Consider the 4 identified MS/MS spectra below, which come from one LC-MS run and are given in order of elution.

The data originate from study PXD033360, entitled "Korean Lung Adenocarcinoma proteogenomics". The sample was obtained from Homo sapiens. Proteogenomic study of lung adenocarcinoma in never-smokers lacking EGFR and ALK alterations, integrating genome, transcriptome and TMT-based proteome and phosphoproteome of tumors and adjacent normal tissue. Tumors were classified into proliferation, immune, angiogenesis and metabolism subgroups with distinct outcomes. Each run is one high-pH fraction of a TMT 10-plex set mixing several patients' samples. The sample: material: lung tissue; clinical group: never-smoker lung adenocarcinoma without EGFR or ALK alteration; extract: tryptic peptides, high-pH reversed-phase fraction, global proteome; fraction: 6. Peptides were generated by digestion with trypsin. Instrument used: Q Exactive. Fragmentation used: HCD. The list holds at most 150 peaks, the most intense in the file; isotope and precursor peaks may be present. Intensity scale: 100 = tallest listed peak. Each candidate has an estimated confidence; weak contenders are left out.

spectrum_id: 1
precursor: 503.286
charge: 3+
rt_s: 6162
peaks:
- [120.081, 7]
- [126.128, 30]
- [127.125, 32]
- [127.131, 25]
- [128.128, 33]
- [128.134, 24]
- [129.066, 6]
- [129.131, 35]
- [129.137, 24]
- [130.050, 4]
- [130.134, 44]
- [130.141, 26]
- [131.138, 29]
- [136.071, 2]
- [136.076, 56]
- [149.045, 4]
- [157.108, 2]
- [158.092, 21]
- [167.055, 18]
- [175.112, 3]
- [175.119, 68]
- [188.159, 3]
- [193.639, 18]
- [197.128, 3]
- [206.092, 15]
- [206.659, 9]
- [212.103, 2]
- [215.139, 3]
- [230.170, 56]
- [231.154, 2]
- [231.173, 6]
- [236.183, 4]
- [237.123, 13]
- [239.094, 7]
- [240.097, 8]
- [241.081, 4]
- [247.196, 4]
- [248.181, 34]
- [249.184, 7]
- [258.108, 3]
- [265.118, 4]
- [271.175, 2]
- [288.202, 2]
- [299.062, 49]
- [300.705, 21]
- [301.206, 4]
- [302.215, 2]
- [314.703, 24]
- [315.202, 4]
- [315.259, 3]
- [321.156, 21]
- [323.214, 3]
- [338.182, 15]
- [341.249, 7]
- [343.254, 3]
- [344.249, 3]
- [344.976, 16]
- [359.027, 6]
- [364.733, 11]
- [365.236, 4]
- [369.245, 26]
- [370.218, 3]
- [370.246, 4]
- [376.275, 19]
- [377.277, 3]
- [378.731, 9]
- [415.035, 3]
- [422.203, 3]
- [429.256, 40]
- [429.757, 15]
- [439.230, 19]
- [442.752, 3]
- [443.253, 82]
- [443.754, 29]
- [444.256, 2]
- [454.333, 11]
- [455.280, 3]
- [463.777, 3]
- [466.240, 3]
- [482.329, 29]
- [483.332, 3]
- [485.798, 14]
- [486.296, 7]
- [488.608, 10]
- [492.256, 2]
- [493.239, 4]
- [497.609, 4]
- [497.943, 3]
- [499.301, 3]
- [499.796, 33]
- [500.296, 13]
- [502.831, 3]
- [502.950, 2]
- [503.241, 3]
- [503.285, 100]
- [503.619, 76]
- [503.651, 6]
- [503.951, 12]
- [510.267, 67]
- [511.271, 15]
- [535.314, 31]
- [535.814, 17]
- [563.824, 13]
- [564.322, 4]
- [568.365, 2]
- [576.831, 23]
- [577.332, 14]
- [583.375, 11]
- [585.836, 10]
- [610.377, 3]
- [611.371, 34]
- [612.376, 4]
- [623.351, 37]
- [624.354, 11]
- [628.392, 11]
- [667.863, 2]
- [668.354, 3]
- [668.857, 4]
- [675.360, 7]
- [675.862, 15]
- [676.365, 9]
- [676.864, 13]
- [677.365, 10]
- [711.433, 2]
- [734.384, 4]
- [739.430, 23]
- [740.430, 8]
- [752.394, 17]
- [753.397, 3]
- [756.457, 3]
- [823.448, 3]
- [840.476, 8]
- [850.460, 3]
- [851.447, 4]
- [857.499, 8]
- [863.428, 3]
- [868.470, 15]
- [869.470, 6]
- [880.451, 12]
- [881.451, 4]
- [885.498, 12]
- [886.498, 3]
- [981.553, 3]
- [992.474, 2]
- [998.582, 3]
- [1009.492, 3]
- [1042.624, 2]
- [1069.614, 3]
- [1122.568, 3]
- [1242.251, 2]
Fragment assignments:
- 175.119: y1
- 338.182: y2
- 439.230: y3
- 510.267: y4
- 623.351: y5
- 752.394: y6
- 756.457: b5
- 378.731: b5++
- 885.498: b6
- 443.253: b6++
- 998.582: b7
- 499.796: b7++
- 1069.614: b8
- 535.314: b8++
- 585.836: b9++
- 157.108: y1-H2O
- 158.092: y1-NH3
- 321.156: y2-NH3
- 422.203: y3-NH3
- 492.256: y4-H2O
- 493.239: y4-NH3
- 734.384: y6-H2O
- 739.430: b5-NH3
- 370.218: b5-NH3++
- 868.470: b6-NH3
- 981.553: b7-NH3
- 576.831: b9-H2O++
- 857.499: a6
- 497.609: prec-NH3+++
- 503.285: prec+++
- 237.123: int TY-CO
- 265.118: int TY
- 136.076: imm Y
- 230.170: cleaved tag
- 126.128: reporter ion
- 127.125: reporter ion
- 127.131: reporter ion
- 128.128: reporter ion
- 128.134: reporter ion
- 129.131: reporter ion
- 129.137: reporter ion
- 130.134: reporter ion
- 130.141: reporter ion
- 131.138: reporter ion
- 231.173: cleaved tag 13C
- 443.754: b6++ 13C
- 444.256: b6++ 13C2
- 497.943: prec-NH3+++ 13C
- 500.296: b7++ 13C
- 503.619: prec+++ 13C
- 503.951: prec+++ 13C2
- 511.271: y4 13C
- 535.814: b8++ 13C
- 577.332: b9-H2O++ 13C
- 624.354: y5 13C
- 740.430: b5-NH3 13C
- 753.397: y6 13C
- 869.470: b6-NH3 13C
- 886.498: b6 13C
ID: (+229.16)-ARLEGEIATYR, 90% or (+229.16)-ARLGEEIATYR, 5%

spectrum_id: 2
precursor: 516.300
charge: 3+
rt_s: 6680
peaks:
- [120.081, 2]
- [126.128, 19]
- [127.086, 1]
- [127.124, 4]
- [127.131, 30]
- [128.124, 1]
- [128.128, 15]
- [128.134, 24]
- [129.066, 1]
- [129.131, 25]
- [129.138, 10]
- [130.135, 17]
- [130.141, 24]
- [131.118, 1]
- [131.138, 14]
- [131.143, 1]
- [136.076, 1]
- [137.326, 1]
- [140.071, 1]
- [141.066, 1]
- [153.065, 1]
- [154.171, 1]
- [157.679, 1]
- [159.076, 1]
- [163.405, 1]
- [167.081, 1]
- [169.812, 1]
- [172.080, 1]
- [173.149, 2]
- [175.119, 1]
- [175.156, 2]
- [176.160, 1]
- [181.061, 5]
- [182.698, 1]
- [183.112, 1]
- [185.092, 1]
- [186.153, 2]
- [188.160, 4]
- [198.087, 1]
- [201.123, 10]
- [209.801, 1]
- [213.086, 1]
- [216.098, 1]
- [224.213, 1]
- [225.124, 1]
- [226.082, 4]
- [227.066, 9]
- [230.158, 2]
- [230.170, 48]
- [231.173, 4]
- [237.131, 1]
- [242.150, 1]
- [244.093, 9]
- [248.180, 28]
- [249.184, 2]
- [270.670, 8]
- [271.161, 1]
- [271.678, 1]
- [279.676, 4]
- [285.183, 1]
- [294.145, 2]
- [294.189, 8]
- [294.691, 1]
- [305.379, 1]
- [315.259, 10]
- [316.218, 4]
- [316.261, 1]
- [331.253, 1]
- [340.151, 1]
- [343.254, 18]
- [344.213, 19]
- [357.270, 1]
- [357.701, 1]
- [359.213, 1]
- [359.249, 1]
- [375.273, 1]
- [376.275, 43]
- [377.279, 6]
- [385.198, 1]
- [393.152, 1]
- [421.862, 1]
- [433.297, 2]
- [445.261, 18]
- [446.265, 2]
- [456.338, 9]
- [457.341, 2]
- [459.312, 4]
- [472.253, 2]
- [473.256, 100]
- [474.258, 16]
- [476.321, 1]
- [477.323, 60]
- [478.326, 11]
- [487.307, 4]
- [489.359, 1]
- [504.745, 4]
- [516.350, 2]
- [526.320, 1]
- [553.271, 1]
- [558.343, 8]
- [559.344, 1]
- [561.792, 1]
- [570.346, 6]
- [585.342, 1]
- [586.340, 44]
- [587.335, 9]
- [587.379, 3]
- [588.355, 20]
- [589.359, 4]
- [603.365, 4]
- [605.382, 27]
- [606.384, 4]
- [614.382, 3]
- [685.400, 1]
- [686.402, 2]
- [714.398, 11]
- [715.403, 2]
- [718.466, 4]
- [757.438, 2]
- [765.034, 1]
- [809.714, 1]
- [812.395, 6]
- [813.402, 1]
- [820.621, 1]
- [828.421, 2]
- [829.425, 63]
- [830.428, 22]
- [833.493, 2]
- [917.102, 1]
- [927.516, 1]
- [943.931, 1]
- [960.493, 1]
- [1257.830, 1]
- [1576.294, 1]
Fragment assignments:
- 376.275: y1
- 477.323: y2
- 605.382: y3
- 718.466: y4
- 833.493: y5
- 344.213: b1
- 473.256: b2
- 586.340: b3
- 714.398: b4
- 829.425: b5
- 359.249: y1-NH3
- 459.312: y2-H2O
- 230.158: y2-H2O++
- 588.355: y3-NH3
- 294.189: y3-H2O++
- 812.395: b5-NH3
- 316.218: a1
- 445.261: a2
- 558.343: a3
- 686.402: a4
- 216.098: int QD-CO
- 242.150: int IQ
- 244.093: int QD
- 230.170: cleaved tag
- 126.128: reporter ion
- 127.124: reporter ion
- 127.131: reporter ion
- 128.124: reporter ion
- 128.128: reporter ion
- 128.134: reporter ion
- 129.131: reporter ion
- 129.138: reporter ion
- 130.135: reporter ion
- 130.141: reporter ion
- 131.138: reporter ion
- 131.143: reporter ion
- 231.173: cleaved tag 13C
- 294.691: y3-H2O++ 13C
- 377.279: y1 13C
- 446.265: a2 13C
- 474.258: b2 13C
- 478.326: y2 13C
- 559.344: a3 13C
- 589.359: y3-NH3 13C
- 606.384: y3 13C
- 715.403: b4 13C
- 813.402: b5-NH3 13C
- 830.428: b5 13C
ID: (+229.16)-NEIQDLQTK(+229.16), 99%

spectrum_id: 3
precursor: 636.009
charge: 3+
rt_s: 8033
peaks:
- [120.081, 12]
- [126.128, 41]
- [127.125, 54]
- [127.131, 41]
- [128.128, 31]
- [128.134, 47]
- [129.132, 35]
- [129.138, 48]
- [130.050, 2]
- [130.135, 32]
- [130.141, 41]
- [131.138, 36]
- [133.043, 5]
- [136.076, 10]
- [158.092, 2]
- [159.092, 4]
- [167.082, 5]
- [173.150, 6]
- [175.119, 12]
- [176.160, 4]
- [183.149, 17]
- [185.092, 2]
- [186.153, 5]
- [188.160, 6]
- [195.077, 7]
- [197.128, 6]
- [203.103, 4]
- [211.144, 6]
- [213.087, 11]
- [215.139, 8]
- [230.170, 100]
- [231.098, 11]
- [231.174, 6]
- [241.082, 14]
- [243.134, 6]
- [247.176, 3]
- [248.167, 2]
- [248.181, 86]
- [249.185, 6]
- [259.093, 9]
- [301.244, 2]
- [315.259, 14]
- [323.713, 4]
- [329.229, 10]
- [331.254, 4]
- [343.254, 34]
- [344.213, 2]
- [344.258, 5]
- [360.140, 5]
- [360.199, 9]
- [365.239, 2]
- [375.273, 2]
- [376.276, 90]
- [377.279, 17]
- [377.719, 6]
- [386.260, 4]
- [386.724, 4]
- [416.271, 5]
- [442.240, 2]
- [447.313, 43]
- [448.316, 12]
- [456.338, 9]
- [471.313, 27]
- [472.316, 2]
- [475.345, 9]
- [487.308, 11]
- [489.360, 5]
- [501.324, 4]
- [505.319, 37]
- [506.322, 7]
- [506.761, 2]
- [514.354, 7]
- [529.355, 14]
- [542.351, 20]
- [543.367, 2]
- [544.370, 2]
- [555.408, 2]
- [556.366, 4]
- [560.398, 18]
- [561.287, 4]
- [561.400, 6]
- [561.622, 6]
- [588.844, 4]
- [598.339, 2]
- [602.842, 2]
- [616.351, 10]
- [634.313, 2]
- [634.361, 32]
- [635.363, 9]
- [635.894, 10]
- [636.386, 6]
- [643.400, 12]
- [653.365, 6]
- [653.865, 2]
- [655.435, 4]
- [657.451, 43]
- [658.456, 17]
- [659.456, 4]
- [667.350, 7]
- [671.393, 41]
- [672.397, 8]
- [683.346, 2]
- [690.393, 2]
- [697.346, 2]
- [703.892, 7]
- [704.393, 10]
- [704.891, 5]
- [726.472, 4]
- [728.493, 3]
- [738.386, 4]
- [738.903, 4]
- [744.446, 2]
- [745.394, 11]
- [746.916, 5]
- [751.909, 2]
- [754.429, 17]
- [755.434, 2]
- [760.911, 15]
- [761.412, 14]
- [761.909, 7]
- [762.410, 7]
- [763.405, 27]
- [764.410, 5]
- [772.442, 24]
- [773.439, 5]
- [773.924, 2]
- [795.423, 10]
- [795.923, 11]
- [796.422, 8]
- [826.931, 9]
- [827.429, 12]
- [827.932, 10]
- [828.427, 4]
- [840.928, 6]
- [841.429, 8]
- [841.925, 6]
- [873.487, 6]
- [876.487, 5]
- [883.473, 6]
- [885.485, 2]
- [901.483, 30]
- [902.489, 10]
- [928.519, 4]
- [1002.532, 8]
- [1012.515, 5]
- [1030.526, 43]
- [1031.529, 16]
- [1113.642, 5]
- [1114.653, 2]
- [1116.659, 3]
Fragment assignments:
- 376.276: y1
- 505.319: y2
- 634.361: y3
- 763.405: y4
- 876.487: y5
- 343.254: b1
- 471.313: b2
- 542.351: b3
- 671.393: b4
- 772.442: b5
- 901.483: b6
- 1030.526: b7
- 487.308: y2-H2O
- 616.351: y3-H2O
- 745.394: y4-H2O
- 754.429: b5-H2O
- 883.473: b6-H2O
- 1012.515: b7-H2O
- 315.259: a1
- 514.354: a3
- 643.400: a4
- 744.446: a5
- 873.487: a6
- 1002.532: a7
- 360.140: int ETE
- 230.170: cleaved tag
- 126.128: reporter ion
- 127.125: reporter ion
- 127.131: reporter ion
- 128.128: reporter ion
- 128.134: reporter ion
- 129.132: reporter ion
- 129.138: reporter ion
- 130.135: reporter ion
- 130.141: reporter ion
- 131.138: reporter ion
- 231.174: cleaved tag 13C
- 344.258: b1 13C
- 377.279: y1 13C
- 472.316: b2 13C
- 506.322: y2 13C
- 635.363: y3 13C
- 672.397: b4 13C
- 755.434: b5-H2O 13C
- 764.410: y4 13C
- 773.439: b5 13C
- 902.489: b6 13C
- 1031.529: b7 13C
ID: (+229.16)-LQAETEELEEEK(+229.16), 99%

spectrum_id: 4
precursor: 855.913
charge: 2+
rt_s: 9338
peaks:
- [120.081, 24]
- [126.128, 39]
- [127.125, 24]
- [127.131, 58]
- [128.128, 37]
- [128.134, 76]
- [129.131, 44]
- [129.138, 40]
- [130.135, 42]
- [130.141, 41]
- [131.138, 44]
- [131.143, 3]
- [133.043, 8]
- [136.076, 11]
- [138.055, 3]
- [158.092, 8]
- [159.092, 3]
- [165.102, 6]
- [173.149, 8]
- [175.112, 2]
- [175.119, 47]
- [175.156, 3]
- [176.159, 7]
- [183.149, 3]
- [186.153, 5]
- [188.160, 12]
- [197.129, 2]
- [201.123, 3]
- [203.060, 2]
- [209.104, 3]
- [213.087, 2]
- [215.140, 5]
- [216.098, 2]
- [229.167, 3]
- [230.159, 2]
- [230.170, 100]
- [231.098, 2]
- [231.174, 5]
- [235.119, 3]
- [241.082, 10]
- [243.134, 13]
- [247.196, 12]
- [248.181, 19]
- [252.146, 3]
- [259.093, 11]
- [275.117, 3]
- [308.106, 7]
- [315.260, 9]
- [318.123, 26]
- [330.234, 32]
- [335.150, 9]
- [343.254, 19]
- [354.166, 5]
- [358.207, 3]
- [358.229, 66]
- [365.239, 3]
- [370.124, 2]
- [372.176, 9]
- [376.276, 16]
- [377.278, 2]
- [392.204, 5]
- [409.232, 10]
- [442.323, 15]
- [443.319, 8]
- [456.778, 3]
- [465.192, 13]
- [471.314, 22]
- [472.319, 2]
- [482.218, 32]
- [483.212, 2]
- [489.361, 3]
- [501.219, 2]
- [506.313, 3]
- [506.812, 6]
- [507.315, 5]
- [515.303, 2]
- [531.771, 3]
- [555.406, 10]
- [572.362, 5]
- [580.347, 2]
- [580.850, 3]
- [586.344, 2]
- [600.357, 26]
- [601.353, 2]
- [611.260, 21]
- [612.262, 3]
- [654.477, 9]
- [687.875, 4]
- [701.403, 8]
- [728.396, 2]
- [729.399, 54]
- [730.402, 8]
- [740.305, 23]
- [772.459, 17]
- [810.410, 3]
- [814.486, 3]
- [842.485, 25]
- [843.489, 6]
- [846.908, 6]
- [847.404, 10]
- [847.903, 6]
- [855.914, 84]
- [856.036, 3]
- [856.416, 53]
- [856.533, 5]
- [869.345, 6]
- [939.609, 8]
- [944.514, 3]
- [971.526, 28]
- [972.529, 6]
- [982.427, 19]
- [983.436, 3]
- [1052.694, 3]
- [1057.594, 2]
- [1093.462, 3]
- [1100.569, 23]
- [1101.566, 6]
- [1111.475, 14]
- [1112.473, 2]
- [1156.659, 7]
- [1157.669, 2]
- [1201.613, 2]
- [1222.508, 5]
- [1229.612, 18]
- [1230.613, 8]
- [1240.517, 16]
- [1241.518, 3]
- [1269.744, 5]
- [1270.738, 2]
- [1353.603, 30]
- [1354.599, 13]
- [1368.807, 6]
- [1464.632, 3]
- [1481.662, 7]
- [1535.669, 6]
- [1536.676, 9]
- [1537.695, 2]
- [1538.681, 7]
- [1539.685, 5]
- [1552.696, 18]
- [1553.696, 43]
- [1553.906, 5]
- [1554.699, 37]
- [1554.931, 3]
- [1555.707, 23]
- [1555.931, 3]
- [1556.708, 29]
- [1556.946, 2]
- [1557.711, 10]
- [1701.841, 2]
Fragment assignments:
- 175.119: y1
- 335.150: y2
- 482.218: y3
- 611.260: y4
- 740.305: y5
- 869.345: y6
- 982.427: y7
- 1111.475: y8
- 1240.517: y9
- 1353.603: y10
- 358.229: b1
- 471.314: b2
- 600.357: b3
- 729.399: b4
- 842.485: b5
- 971.526: b6
- 1100.569: b7
- 1229.612: b8
- 158.092: y1-NH3
- 318.123: y2-NH3
- 465.192: y3-NH3
- 1093.462: y8-H2O
- 1222.508: y9-H2O
- 330.234: a1
- 443.319: a2
- 572.362: a3
- 701.403: a4
- 814.486: a5
- 1201.613: a8
- 846.908: prec-H2O++
- 847.404: prec-NH3++
- 855.914: prec++
- 215.140: int LE-CO
- 231.098: int EE-CO
- 241.082: int EE-H2O
- 243.134: int LE
- 259.093: int EE
- 308.106: int FC(+57.02)
- 354.166: int LEE-H2O
- 372.176: int LEE
- 501.219: int EELE
- 120.081: imm F
- 133.043: imm C(cam)
- 230.170: cleaved tag
- 126.128: reporter ion
- 127.125: reporter ion
- 127.131: reporter ion
- 128.128: reporter ion
- 128.134: reporter ion
- 129.131: reporter ion
- 129.138: reporter ion
- 130.135: reporter ion
- 130.141: reporter ion
- 131.138: reporter ion
- 131.143: reporter ion
- 231.174: cleaved tag 13C
- 472.319: b2 13C
- 612.262: y4 13C
- 730.402: b4 13C
- 843.489: b5 13C
- 847.903: prec-NH3++ 13C
- 856.416: prec++ 13C
- 972.529: b6 13C
- 983.436: y7 13C
- 1101.566: b7 13C
- 1112.473: y8 13C
- 1230.613: b8 13C
- 1241.518: y9 13C
- 1354.599: y10 13C
ID: (+229.16)-QLEELEEEFC(+57.02)R, 99%
Likely interfering peptide: (+229.16)-LVLVLGDLHIPHR [z=2] - y3 409.232, b2 442.323, b3 555.406, b4 654.477, y6 772.459, b7 939.609, y8 944.514, b8 1052.694, y9 1057.594, y10 1156.659, y11 1269.744, y12 1368.807